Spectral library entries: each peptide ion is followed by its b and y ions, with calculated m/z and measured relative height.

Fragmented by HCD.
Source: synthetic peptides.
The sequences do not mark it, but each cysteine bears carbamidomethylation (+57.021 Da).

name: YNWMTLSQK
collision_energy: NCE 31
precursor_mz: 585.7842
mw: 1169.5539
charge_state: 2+
mass_to_charge: [147.11, 275.17, 278.11, 362.20, 447.23, 464.19, 475.29, 576.34, 707.38, 893.45, 1007.50]
i: [13, 9, 71, 46, 3, 12, 20, 83, 75, 100, 26]
ann: ["y1", "y2", "b2", "y3", "y7 2+", "b3", "y4", "y5", "y6", "y7", "y8"]

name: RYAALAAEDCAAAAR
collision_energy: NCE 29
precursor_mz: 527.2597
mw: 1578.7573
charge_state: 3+
mass_to_charge: [175.12, 246.16, 310.15, 317.19, 323.69, 359.21, 388.23, 423.73, 432.19, 459.27, 462.25, 561.26, 575.33, 619.30, 646.37, 717.40, 734.33, 846.45, 863.37, 934.40, 961.47, 1005.44, 1121.50]
i: [12, 13, 12, 31, 16, 13, 63, 8, 3, 64, 21, 3, 68, 55, 100, 65, 75, 18, 32, 15, 21, 3, 3]
ann: ["y1", "y2", "y6 2+", "y3", "b6 2+", "b7 2+", "y4", "b8 2+", "y8 2+", "y5", "b4", "b10 2+", "b5", "y6", "b6", "b7", "y7", "b8", "y8", "y9", "b9", "y10", "b10"]

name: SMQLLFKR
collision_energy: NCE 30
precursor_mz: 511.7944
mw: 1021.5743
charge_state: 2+
mass_to_charge: [175.12, 219.08, 282.19, 303.21, 338.73, 347.14, 402.76, 450.28, 460.22, 468.28, 563.37, 573.31, 676.45, 720.37, 804.51, 848.47, 935.55]
i: [35, 36, 2, 17, 3, 54, 29, 60, 20, 29, 95, 4, 100, 1, 89, 1, 2]
ann: ["y1", "b2", "y4 2+", "y2", "y5 2+", "b3", "y6 2+", "y3", "b4", "y7 2+", "y4", "b5", "y5", "b6", "y6", "b7", "y7"]

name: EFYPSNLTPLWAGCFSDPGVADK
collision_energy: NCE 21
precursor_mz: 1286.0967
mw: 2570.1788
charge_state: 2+
mass_to_charge: [147.11, 262.14, 277.12, 333.18, 432.25, 440.18, 489.27, 537.23, 586.32, 624.27, 701.35, 738.31, 788.38, 810.38, 851.39, 860.90, 952.44, 974.47, 1049.49, 1066.51, 1095.48, 1148.04, 1152.50, 1162.58, 1221.58, 1223.54, 1348.66, 1409.62, 1419.69, 1476.72, 1522.70, 1619.75, 1636.75, 1720.80, 1783.81, 1833.88, 1870.85, 1947.93, 1985.87]
i: [2, 6, 4, 18, 1, 3, 1, 1, 76, 2, 9, 4, 8, 2, 24, 1, 52, 1, 1, 100, 4, 25, 27, 9, 1, 30, 12, 14, 9, 1, 1, 70, 1, 19, 1, 3, 1, 1, 8]
ann: ["y1", "y2", "b2", "y3", "y4", "b3", "y5", "b4", "y6", "b5", "y7", "b6", "y8", "y15 2+", "b7", "y16 2+", "b8", "y18 2+", "b9", "y20 2+", "y10", "y21 2+", "y11", "b10", "y22 2+", "y12", "b11", "y13", "b12", "b13", "y14", "y15", "b14", "y16", "b15", "y17", "b16", "y18", "b17"]

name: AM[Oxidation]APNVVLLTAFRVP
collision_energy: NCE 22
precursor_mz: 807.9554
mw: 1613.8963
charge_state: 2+
mass_to_charge: [116.07, 215.14, 219.08, 290.12, 371.24, 518.31, 589.35, 600.28, 663.40, 690.39, 698.92, 699.35, 700.89, 750.42, 803.48, 812.43, 916.56, 925.52, 1015.63, 1026.57, 1097.60, 1325.79, 1396.83]
i: [6, 9, 21, 37, 13, 48, 31, 26, 36, 33, 24, 13, 21, 100, 20, 17, 28, 19, 30, 17, 25, 34, 10]
ann: ["y1", "y2", "b2", "b3", "y3", "y4", "y5", "b6", "y12 2+", "y6", "y13 2+", "b7", "b13 2+", "b14 2+", "y7", "b8", "y8", "b9", "y9", "b10", "b11", "y12", "y13"]

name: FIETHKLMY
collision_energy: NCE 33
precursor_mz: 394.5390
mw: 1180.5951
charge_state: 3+
mass_to_charge: [182.08, 261.16, 313.12, 346.18, 396.71, 461.23, 517.77, 554.30, 691.36, 756.40, 792.41, 869.49, 921.45]
i: [100, 10, 20, 18, 20, 8, 7, 29, 15, 6, 13, 2, 8]
ann: ["y1", "b2", "y2", "y5 2+", "y6 2+", "y7 2+", "y8 2+", "y4", "y5", "b6", "y6", "b7", "y7"]

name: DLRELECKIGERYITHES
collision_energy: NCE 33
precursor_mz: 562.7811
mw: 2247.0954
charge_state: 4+
mass_to_charge: [106.05, 229.12, 235.09, 257.63, 372.15, 378.70, 385.22, 444.90, 453.23, 473.20, 498.25, 500.59, 514.26, 546.26, 578.95, 579.30, 586.28, 592.64, 602.80, 626.32, 627.35, 666.85, 672.01, 672.33, 674.00, 715.02, 746.86, 756.39, 811.39, 916.42, 938.98, 1044.51]
i: [25, 24, 12, 3, 14, 10, 7, 4, 5, 10, 62, 5, 39, 62, 9, 23, 4, 5, 100, 40, 46, 28, 45, 56, 5, 5, 25, 87, 7, 25, 31, 5]
ann: ["y1", "b2", "y2", "b4 2+", "y3", "b6 2+", "b3", "y11 3+", "y7 2+", "y4", "y12 3+", "b12 3+", "b4", "y9 2+", "y14 3+", "b9 2+", "y5", "b14 3+", "y10 2+", "b15 3+", "b5", "y11 2+", "b16 3+", "b11 2+", "y16 3+", "b17 3+", "y12 2+", "b6", "y13 2+", "b7", "b15 2+", "b8"]

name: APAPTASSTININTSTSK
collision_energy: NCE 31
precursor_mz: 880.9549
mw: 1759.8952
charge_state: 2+
mass_to_charge: [147.11, 169.10, 234.14, 240.13, 335.19, 422.22, 523.27, 637.32, 761.39, 864.44, 977.53, 1078.57, 1165.61, 1323.68, 1424.72, 1521.78]
i: [21, 34, 34, 33, 24, 33, 22, 44, 100, 49, 18, 22, 30, 34, 19, 46]
ann: ["y1", "b2", "y2", "b3", "y3", "y4", "y5", "y6", "y15 2+", "y8", "y9", "y10", "y11", "y13", "y14", "y15"]

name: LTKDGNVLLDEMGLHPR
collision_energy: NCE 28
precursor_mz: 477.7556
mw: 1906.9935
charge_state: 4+
mass_to_charge: [175.12, 205.12, 215.14, 272.17, 290.17, 355.69, 356.51, 364.70, 394.21, 409.23, 420.21, 458.26, 477.73, 477.78, 515.28, 522.31, 534.27, 565.29, 579.34, 590.81, 598.98, 629.33, 697.37, 710.38, 728.39, 783.39, 839.42, 841.48, 954.45, 1067.53, 1180.61]
i: [7, 3, 5, 57, 7, 22, 1, 5, 3, 35, 16, 2, 60, 11, 5, 9, 100, 6, 59, 27, 10, 33, 2, 44, 61, 6, 18, 10, 30, 4, 2]
ann: ["y1", "y3 2+", "b2", "y2", "y5 2+", "y6 2+", "y9 3+", "b7 2+", "y10 3+", "y3", "y7 2+", "b4", "y8 2+", "b9 2+", "b5", "y4", "y9 2+", "y15 3+", "y5", "y10 2+", "y16 3+", "b6", "y12 2+", "y6", "b7", "y14 2+", "y7", "b8", "y8", "y9", "y10"]

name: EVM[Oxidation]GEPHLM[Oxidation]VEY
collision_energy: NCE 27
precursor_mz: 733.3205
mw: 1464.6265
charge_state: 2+
mass_to_charge: [182.08, 229.12, 311.12, 376.15, 410.19, 433.18, 528.73, 557.23, 562.22, 578.26, 619.27, 642.78, 668.80, 807.37, 904.42, 909.41, 1033.47, 1056.45, 1090.49, 1155.52, 1237.52, 1284.56]
i: [84, 68, 15, 26, 9, 5, 27, 4, 4, 12, 8, 7, 4, 7, 100, 41, 5, 37, 60, 22, 38, 10]
ann: ["y1", "b2", "y2", "b3", "y3", "b4", "b9 2+", "y4", "b5", "b10 2+", "y10 2+", "b11 2+", "y11 2+", "y6", "y7", "b8", "y8", "b9", "y9", "b10", "y10", "b11"]

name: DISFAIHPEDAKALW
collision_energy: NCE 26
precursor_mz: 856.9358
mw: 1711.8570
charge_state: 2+
mass_to_charge: [205.10, 229.12, 316.15, 318.18, 389.22, 463.22, 465.24, 517.31, 533.77, 534.26, 588.35, 590.31, 625.83, 647.34, 662.83, 698.35, 699.36, 703.38, 742.88, 754.89, 784.40, 799.42, 832.42, 881.45, 929.47, 1010.49, 1066.53, 1125.52, 1179.62, 1196.56, 1250.65, 1324.65, 1395.69, 1484.75]
i: [28, 17, 15, 31, 5, 7, 1, 6, 14, 55, 14, 5, 7, 20, 11, 86, 12, 3, 23, 100, 57, 11, 2, 1, 62, 4, 36, 13, 9, 12, 5, 9, 4, 1]
ann: ["y1", "b2", "b3", "y2", "y3", "b4", "y8 2+", "y4", "y9 2+", "b5", "y5", "y10 2+", "y11 2+", "b6", "b12 2+", "b13 2+", "y12 2+", "y6", "y13 2+", "b14 2+", "b7", "y14 2+", "y7", "b8", "y8", "b9", "y9", "b10", "y10", "b11", "y11", "b12", "b13", "y13"]

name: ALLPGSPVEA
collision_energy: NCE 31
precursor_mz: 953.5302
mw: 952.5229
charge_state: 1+
mass_to_charge: [185.13, 219.10, 298.21, 318.17, 395.27, 415.22, 452.29, 502.25, 539.32, 559.27, 636.37, 656.33, 735.44, 769.41, 864.48]
i: [10, 7, 5, 3, 2, 63, 1, 10, 7, 1, 1, 100, 1, 12, 1]
ann: ["b2", "y2", "b3", "y3", "b4", "y4", "b5", "y5", "b6", "y6", "b7", "y7", "b8", "y8", "b9"]

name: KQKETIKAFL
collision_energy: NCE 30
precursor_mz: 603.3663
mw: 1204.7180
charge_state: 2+
mass_to_charge: [132.10, 257.16, 279.17, 428.77, 464.28, 478.30, 537.82, 539.32, 728.43, 821.48, 856.53, 927.56, 949.57, 1077.63]
i: [33, 14, 60, 26, 62, 25, 100, 40, 26, 20, 33, 38, 42, 23]
ann: ["y1", "b2", "y2", "b7 2+", "b8 2+", "y4", "b9 2+", "y9 2+", "b6", "y7", "b7", "b8", "y8", "y9"]

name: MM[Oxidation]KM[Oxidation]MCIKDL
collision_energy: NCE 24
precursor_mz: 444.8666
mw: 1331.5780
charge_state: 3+
mass_to_charge: [132.10, 247.13, 277.61, 279.08, 324.67, 375.22, 390.19, 407.18, 423.15, 479.69, 488.31, 527.76, 543.74, 554.21, 601.28, 648.34, 779.38, 926.41, 958.37]
i: [27, 6, 4, 7, 2, 12, 2, 8, 4, 2, 13, 51, 3, 3, 100, 12, 3, 3, 4]
ann: ["y1", "y2", "b4 2+", "b2", "y5 2+", "y3", "y6 2+", "b3", "b6 2+", "b7 2+", "y4", "y8 2+", "b8 2+", "b4", "y9 2+", "y5", "y6", "y7", "b7"]